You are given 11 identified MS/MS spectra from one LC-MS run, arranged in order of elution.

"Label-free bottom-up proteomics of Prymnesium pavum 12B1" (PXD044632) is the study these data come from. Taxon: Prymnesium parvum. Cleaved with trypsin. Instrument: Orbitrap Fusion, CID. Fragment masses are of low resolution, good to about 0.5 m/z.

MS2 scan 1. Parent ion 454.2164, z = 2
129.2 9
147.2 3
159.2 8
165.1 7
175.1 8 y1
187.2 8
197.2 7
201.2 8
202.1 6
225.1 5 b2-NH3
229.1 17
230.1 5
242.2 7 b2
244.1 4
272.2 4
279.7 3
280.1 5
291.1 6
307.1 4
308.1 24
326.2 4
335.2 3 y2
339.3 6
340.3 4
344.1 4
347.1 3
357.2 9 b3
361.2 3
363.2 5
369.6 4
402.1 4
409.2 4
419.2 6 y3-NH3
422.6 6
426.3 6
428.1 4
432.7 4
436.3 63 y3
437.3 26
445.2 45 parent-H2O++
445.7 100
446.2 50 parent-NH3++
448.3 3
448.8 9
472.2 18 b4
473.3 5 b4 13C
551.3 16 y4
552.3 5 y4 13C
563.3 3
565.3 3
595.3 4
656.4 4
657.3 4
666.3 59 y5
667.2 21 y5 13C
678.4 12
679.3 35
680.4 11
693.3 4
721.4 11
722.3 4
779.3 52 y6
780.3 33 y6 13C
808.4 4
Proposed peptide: KLDDTC[Carbamidomethyl]R
Conf.: 99%
Other possibilities: none
Monoisotopic mass: 906.4229 Da
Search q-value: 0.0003
Protein: Altered inheritance of mitochondria protein 24, mitochondrial (AB1Y20_017561, A0AB34JKW5)
Position in protein: 255-261
Residues whose order the peaks leave open: none

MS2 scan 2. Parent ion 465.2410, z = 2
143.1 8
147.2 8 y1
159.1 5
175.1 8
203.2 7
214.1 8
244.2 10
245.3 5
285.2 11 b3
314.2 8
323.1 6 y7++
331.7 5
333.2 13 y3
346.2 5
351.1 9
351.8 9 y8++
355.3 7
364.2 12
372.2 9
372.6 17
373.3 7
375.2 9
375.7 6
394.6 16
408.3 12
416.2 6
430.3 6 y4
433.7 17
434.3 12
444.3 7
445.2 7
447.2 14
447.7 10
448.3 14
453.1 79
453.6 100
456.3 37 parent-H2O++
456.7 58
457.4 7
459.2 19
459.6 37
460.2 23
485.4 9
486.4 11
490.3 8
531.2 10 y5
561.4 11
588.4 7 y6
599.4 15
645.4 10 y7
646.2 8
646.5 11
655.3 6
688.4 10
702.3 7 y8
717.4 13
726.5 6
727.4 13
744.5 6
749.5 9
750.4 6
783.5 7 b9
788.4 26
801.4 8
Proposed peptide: RAGGGTPDAK
Conf.: 99%
Other possibilities: none
Monoisotopic mass: 928.4726 Da
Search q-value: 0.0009
Protein: non-specific serine/threonine protein kinase (AB1Y20_004421, A0AB34J080)
Position in protein: 416-425
Residues whose order the peaks leave open: R1-A2, D8-A9

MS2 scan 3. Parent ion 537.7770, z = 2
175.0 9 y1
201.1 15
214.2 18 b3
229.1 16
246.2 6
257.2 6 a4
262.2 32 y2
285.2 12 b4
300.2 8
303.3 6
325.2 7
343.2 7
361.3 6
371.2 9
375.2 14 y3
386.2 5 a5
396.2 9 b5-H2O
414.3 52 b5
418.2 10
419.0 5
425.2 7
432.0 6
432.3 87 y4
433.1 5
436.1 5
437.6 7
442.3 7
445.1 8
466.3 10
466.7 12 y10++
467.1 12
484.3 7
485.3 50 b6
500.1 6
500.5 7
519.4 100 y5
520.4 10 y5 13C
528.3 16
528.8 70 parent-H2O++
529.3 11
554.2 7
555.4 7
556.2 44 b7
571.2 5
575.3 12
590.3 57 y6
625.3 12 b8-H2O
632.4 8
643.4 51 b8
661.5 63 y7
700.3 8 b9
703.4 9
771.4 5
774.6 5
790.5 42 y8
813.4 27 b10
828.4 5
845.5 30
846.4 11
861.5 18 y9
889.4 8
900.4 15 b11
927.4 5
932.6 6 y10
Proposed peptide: AAAAEAASGLSR
Conf.: 99%
Other possibilities: none
Monoisotopic mass: 1073.5465 Da
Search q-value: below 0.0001
Protein: PKZILLA-2 giant polyketide synthase (PKZILLA-2, A0AB34JL72)
Residues whose order the peaks leave open: none

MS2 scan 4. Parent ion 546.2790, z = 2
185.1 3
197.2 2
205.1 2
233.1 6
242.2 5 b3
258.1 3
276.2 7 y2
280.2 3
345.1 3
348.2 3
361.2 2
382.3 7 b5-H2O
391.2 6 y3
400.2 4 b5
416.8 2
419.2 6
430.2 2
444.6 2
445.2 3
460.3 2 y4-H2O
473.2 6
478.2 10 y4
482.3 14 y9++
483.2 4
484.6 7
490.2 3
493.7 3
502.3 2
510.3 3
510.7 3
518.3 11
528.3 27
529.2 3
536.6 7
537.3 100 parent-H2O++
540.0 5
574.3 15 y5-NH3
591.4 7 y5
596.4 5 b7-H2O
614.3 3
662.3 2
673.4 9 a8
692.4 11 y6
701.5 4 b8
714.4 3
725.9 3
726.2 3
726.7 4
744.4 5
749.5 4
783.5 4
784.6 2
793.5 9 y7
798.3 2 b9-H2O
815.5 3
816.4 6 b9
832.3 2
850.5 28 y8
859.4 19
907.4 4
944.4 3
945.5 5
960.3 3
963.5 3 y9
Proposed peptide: AGLGTTLSDEK
Conf.: 99%
Other possibilities: none
Monoisotopic mass: 1090.5506 Da
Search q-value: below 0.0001
Protein: fructose-bisphosphate aldolase (AB1Y20_017193, A0AB34IAX9)
Position in protein: 6-16
Residues whose order the peaks leave open: A1-G2, E10-K11

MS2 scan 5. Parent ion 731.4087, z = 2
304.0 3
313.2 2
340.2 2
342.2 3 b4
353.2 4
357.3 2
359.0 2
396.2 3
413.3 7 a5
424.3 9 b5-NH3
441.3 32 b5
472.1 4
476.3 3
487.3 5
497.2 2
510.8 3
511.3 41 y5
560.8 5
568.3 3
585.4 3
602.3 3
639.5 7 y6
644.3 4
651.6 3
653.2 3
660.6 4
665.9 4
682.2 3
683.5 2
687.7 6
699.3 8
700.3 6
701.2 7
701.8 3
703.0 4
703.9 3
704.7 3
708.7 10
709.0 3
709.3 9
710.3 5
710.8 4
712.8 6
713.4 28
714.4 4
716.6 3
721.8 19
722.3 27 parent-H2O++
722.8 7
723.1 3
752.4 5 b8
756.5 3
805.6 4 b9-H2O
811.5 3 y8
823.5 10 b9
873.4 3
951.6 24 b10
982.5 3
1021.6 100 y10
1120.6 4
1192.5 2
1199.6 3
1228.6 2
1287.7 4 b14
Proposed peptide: AAAQVPLTAQPPAAR
Conf.: 99%
Other possibilities: none
Monoisotopic mass: 1460.8100 Da
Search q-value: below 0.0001
Protein: CCR4-NOT transcription complex subunit 3 (AB1Y20_000584, A0AB34K8F4)
Position in protein: 350-364
Residues whose order the peaks leave open: A1-Q4, P6-L7, P11-A14

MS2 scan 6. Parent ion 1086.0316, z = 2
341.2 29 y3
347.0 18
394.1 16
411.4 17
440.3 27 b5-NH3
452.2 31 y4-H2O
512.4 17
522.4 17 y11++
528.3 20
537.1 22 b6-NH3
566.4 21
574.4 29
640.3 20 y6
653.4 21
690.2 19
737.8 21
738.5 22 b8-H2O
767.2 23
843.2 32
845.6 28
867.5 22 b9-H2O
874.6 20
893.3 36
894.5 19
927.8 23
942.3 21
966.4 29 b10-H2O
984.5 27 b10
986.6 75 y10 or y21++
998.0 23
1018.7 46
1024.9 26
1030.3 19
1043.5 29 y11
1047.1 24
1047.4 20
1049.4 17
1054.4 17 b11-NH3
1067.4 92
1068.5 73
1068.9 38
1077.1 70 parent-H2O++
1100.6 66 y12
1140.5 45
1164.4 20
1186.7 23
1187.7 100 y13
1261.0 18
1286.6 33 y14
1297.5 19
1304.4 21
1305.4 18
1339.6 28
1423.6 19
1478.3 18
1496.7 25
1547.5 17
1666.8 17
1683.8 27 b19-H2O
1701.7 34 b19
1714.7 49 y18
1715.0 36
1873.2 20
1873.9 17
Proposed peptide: QAVGTPAMEVSGGSSTAAVEPPK
Conf.: 90%
Other possibilities: none
Monoisotopic mass: 2170.0576 Da
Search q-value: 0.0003
Protein: Uncharacterized protein (AB1Y20_006771, A0AB34J1B5)
Position in protein: 475-497
Residues whose order the peaks leave open: Q1-T5, P6-E9, G13-A17, A18-V19, P21-K23

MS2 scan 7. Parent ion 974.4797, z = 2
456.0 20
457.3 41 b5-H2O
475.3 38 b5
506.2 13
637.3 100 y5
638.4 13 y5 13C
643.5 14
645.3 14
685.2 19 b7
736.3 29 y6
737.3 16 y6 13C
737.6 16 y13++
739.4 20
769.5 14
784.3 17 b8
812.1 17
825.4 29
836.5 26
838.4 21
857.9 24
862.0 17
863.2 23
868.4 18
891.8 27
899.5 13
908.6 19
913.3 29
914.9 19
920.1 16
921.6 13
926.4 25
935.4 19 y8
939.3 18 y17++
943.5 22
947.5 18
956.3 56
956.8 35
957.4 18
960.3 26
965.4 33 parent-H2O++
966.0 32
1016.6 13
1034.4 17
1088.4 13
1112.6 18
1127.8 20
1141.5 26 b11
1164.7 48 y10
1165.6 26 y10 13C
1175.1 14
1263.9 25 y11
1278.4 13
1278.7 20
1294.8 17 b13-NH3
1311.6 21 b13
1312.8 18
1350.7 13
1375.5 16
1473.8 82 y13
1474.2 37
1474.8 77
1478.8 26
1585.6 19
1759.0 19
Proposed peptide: AAC[Carbamidomethyl]TAPLVTQQAVFADER
Conf.: 90%
Other possibilities: none
Monoisotopic mass: 1946.9520 Da
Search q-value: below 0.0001
Protein: RNA helicase (AB1Y20_022906, A0AB34JCK3)
Position in protein: 282-299
Residues whose order the peaks leave open: A2-A5, P6-L7, T9-Q10, F14-R18

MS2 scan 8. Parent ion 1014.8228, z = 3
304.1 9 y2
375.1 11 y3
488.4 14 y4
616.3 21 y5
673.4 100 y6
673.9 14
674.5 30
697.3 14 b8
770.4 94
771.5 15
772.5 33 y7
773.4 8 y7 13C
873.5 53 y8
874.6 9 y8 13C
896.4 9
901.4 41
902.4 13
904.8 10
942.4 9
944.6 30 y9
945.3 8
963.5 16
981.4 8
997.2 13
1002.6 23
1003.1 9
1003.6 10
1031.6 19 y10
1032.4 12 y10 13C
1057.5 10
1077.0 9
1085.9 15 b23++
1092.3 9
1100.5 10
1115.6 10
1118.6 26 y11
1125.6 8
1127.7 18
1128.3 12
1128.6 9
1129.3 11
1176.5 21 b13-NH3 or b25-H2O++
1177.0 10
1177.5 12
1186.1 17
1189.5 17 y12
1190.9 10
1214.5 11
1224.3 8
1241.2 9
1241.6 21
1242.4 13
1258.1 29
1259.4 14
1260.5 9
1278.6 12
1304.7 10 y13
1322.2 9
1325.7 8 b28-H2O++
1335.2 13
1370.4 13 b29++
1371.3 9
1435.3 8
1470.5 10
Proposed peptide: AEISGAPAPVGKDEGMEVDASSATVGQLAER
Conf.: 99%
Other possibilities: none
Monoisotopic mass: 3041.4612 Da
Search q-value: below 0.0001
Protein: 26S proteasome regulatory subunit RPN2 C-terminal domain-containing protein (AB1Y20_019480, A0AB34JV60)
Position in protein: 915-945
Residues whose order the peaks leave open: A1-A8, P9-V18, E30-R31

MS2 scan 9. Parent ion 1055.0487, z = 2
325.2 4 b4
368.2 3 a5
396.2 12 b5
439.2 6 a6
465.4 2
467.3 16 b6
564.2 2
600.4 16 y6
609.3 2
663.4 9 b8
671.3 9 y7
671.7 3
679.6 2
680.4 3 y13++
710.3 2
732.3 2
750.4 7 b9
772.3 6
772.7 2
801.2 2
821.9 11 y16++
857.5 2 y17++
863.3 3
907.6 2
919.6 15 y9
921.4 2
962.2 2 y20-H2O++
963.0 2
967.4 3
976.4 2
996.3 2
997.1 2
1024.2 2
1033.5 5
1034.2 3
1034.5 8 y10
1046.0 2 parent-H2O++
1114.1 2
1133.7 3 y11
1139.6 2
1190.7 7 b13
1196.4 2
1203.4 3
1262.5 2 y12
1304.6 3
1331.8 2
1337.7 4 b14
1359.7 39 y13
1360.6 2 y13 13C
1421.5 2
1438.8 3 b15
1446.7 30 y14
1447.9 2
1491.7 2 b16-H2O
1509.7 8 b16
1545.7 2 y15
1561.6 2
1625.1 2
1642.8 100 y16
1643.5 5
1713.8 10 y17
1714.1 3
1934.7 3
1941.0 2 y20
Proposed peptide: APVGAAPVSPEVDFTAPVSAAR
Conf.: 99%
Other possibilities: none
Monoisotopic mass: 2108.0902 Da
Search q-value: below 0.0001
Protein: Uncharacterized protein (AB1Y20_006773, A0AB34IZA0)
Position in protein: 176-197
Residues whose order the peaks leave open: A1-P2, V3-G4, P17-R22

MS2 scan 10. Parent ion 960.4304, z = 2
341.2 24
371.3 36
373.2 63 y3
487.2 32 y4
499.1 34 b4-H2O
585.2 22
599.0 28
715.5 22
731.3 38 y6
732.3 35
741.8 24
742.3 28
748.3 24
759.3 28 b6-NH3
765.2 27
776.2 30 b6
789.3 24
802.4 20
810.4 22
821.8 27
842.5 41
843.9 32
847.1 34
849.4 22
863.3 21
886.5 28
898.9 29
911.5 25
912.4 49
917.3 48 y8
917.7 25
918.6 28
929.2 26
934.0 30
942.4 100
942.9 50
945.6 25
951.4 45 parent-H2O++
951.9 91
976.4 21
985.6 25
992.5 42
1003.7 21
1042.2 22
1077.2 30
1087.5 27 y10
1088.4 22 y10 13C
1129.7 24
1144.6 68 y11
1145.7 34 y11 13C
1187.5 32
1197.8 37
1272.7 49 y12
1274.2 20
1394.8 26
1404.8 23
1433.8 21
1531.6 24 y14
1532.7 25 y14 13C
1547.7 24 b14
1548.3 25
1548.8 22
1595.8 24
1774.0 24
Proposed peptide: EMQQMQGGIADMLNPEK
Conf.: 99%
Other possibilities: none
Monoisotopic mass: 1918.8587 Da
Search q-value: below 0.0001
Protein: ER membrane protein complex subunit 7 beta-sandwich domain-containing protein (AB1Y20_021971, A0AB34JFH1)
Position in protein: 166-182
Residues whose order the peaks leave open: E1-Q3, Q4-M5, G8-I9, A10-D11, M12-L13, P15-K17

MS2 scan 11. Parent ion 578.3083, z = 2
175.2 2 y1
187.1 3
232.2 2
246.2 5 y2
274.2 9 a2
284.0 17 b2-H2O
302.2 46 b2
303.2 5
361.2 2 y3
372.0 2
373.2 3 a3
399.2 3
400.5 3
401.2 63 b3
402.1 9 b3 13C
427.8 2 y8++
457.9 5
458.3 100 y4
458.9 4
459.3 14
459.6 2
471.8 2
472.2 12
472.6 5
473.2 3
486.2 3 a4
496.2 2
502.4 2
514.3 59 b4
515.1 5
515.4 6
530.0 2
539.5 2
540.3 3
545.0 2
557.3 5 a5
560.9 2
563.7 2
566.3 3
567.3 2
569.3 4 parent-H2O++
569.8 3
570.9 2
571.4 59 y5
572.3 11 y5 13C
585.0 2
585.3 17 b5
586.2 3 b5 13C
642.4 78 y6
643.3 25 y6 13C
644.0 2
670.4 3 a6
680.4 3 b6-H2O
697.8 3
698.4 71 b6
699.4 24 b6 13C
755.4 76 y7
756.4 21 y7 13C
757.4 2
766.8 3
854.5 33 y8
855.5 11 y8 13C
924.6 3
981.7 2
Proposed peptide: DWVIALPDAR
Conf.: 99%
Other possibilities: none
Monoisotopic mass: 1154.6084 Da
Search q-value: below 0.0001
Residues whose order the peaks leave open: D1-W2